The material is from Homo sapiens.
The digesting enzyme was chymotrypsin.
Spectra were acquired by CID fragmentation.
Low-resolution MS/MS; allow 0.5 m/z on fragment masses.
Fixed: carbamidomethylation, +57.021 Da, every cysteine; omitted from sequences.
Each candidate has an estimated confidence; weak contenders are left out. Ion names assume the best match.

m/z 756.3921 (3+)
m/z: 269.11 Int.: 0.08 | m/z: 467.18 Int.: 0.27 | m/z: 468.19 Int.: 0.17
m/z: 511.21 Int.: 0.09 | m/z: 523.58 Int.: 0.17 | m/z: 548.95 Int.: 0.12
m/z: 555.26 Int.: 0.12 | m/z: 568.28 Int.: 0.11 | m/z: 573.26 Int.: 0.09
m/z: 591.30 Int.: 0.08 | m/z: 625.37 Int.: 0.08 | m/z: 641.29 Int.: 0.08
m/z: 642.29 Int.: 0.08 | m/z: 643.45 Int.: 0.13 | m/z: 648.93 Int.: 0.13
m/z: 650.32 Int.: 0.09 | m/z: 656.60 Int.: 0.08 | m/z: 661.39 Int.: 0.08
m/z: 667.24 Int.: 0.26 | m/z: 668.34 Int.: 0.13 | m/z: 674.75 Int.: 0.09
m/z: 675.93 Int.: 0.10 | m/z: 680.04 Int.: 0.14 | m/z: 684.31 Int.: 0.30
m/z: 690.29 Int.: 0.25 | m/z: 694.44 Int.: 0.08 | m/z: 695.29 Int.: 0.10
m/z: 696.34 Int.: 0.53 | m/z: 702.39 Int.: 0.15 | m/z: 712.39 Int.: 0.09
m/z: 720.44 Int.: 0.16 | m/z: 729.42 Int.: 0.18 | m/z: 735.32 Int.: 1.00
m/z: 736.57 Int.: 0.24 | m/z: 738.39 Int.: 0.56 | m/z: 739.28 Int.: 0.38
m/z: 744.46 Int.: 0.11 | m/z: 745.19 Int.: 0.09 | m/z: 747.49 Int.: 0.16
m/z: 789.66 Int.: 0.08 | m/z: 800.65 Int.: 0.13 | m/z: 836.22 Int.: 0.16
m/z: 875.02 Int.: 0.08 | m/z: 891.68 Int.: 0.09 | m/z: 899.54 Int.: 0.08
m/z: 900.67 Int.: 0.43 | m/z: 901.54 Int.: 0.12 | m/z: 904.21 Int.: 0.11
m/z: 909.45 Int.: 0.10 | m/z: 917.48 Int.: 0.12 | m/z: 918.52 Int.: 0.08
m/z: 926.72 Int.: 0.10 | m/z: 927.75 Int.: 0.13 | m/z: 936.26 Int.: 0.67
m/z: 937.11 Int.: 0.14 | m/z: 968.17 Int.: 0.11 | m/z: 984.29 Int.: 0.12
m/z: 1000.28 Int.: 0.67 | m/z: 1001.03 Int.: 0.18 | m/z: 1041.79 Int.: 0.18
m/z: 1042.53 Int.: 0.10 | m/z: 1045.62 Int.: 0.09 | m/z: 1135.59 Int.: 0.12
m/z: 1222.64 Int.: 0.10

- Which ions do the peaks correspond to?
  269.11: y2 +SY; 909.45: y8; 1135.59: y10 +PE; 568.28: y10²⁺; 1222.64: y11 +S; 675.93: y12²⁺ +K; 789.66: y14²⁺ +KV; 984.29: y17²⁺ +LM[Oxidation]E; 656.60: y17³⁺; 1041.79: y18²⁺ +D; 690.29: b6; 917.48: b8 +KV; 1045.62: b9 +K; 523.58: b9²⁺; 680.04: b12²⁺ +SPE; 800.65: b14²⁺ +LQ; 836.22: b15²⁺ +A; 900.67: b16²⁺ +E; 936.26: b17²⁺ +A; 1000.28: b18²⁺ +K; 696.34: b19³⁺ +S; 899.54: b8-H2O; 918.52: b8 M+1

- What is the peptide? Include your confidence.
  GKDLM[Oxidation]EKVKSPELQAEAKSY (prob. 0.99)